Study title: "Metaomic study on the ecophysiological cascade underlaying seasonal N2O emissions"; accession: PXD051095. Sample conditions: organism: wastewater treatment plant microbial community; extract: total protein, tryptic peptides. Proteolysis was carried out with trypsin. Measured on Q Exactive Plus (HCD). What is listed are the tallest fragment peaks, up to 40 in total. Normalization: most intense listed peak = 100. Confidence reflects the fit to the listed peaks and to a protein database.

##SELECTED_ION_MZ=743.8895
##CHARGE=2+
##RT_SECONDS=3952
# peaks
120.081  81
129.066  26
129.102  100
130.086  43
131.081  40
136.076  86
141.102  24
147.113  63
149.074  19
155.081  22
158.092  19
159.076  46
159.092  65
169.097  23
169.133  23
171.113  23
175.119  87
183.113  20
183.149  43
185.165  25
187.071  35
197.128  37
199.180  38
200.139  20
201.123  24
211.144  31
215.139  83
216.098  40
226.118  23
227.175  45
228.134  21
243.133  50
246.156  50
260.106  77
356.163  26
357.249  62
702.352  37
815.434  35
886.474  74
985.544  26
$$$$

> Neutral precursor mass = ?
1485.764 Da. Working: subtract the proton mass 1.00728 from the m/z, then multiply by 2.

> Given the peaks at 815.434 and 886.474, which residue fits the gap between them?
Between the peaks lies a gap of 71.040, matching alanine (A), for which the residue mass is 71.037.

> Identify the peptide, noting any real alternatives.
EIMQVALAQAGEAR (99%)

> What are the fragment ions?
158.092,y1-NH3
175.119,y1
215.139,a2
243.133,b2
246.156,y2
356.163,b3-H2O
702.352,y7
815.434,y8
886.474,y9
985.544,y10

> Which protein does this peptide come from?
Polyribonucleotide nucleotidyltransferase (pnp, A0A5S4EMD7, Candidatus Accumulibacter), residues 517 to 530.